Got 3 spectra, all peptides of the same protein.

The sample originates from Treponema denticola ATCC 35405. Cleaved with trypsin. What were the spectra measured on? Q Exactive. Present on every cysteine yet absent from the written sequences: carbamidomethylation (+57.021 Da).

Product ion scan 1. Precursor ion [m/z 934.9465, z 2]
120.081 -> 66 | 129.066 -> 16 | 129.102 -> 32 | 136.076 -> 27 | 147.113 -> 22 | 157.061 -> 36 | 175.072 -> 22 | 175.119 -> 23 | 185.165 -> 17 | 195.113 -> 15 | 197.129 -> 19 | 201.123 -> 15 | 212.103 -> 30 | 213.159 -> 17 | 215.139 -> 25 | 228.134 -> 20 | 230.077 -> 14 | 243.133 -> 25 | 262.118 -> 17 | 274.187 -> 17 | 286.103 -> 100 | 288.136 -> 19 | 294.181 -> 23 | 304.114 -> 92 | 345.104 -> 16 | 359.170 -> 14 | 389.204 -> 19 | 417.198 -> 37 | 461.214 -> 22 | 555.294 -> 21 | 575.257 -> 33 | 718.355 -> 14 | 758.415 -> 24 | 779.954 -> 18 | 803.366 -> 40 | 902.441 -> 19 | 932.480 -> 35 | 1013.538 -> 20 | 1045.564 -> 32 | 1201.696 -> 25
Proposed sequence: SSEIVLNFCTYNFFK
Estimated confidence: almost certain, 99%
Identified fragments:
147.113	y1 +K
294.181	y2 +F
555.294	y4 +NF
718.355	y5 +Y
175.072	b2 +SS
304.114	b3 +E
417.198	b4 +I
129.102	y1-H2O
157.061	b2-H2O
286.103	b3-H2O
389.204	a4
185.165	int. IV-CO
213.159	int. IV
215.139	int. EI-CO
228.134	int. LN
243.133	int. EI
262.118	int. NF
120.081	Imm-F
136.076	Imm-Y

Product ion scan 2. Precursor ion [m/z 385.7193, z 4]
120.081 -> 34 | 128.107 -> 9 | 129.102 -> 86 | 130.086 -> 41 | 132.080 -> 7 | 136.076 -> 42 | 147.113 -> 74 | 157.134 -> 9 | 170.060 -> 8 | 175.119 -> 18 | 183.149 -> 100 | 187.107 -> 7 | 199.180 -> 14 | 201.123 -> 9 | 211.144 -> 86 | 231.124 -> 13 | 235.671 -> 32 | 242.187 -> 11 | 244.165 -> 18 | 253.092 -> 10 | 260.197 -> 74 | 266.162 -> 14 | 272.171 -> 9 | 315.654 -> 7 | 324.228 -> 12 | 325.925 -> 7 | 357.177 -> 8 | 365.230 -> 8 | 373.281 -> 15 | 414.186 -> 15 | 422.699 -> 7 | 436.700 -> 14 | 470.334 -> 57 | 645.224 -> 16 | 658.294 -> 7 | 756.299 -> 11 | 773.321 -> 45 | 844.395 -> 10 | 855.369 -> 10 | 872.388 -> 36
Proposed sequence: KHDNYDVVVPIIK
Estimated confidence: almost certain, 99%
Identified fragments:
147.113	y1 +K
260.197	y2 +I
373.281	y3 +I
470.334	y4 +P
235.671	y4++
266.162	b2 +KH
658.294	b5 +DNY
773.321	b6 +D
872.388	b7 +V
436.700	b7++
129.102	y1-H2O
130.086	y1-NH3
242.187	y2-H2O
756.299	b6-NH3
855.369	b7-NH3
844.395	a7
183.149	int. PI-CO
211.144	int. PI
253.092	int. HD
324.228	int. PII
136.076	Imm-Y

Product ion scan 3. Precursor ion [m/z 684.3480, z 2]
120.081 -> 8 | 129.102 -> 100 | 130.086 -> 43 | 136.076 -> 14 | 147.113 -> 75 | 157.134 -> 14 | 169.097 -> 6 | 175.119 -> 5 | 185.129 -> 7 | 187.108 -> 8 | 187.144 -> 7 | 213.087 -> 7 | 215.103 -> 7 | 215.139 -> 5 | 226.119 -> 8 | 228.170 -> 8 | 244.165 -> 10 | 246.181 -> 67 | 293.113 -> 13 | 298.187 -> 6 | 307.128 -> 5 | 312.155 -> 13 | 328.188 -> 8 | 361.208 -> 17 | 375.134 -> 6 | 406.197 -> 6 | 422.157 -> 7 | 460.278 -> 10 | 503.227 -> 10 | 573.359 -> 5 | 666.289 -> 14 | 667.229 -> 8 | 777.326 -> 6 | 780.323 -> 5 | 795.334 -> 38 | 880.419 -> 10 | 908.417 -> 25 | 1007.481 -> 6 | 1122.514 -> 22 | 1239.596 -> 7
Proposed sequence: KGGMEYEIVDVK
Estimated confidence: almost certain, 99%
Identified fragments:
147.113	y1 +K
246.181	y2 +V
361.208	y3 +D
460.278	y4 +V
573.359	y5 +I
1239.596	y11
503.227	b5
666.289	b6 +Y
795.334	b7 +E
908.417	b8 +I
1007.481	b9 +V
1122.514	b10 +D
129.102	y1-H2O
130.086	y1-NH3
228.170	y2-H2O
169.097	b2-NH3
226.119	b3-NH3
777.326	b7-H2O
880.419	a8
187.108	int. VD-CO
215.103	int. VD
293.113	int. EY
328.188	int. IVD
375.134	int. GGME
406.197	int. YEI
422.157	int. EYE
136.076	Imm-Y

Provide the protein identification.
Lipoprotein (TDE_0754, Q73PP3).

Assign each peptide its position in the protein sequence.
SSEIVLNFCTYNFFK (110-124), KGGMEYEIVDVK (157-168), KHDNYDVVVPIIK (169-181).

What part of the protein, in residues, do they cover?
20% (40 of 201 residues).